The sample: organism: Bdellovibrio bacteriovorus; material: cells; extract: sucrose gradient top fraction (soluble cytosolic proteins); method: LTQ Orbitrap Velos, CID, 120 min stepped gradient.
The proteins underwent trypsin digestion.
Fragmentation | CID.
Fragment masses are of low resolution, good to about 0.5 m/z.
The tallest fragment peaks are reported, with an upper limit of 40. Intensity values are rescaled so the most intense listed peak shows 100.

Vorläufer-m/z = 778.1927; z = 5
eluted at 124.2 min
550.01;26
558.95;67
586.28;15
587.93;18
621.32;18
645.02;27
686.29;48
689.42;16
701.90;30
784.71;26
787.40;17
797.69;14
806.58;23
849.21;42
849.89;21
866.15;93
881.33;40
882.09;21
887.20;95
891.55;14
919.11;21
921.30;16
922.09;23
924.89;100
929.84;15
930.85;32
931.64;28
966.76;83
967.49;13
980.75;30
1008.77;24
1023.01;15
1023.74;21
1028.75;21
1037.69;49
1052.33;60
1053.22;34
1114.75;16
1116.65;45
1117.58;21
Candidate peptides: {"HVHAPFEYEEHQAGEVALNSLGELLPQTTIDSINK": "very likely"}
Modifications: none | Molecular formula: C172H264N46O57 | Monoisotopic mass: 3885.9173 Da | Mass error: +2.5 ppm | Share of listed intensity explained: 31% | Protein: 3-isopropylmalate dehydrogenase (leuB, Q6MNJ0) | Measured neutral mass: 3885.927 Da | Order taken from the database: H1-E15, N19-E23, P26-Q27, T28-K35
Marked peaks:
- y10++, 558.95
- y6 or b6, 689.42
- b23+++, 849.21
- b15++, 881.33
- y8, 891.55
- y17++, 922.09
- b16++, 930.85
- b17++, 966.76
- b18++, 1023.01
- b20-H2O++, 1114.75
- y10, 1116.65
- y10 isotope, 1117.58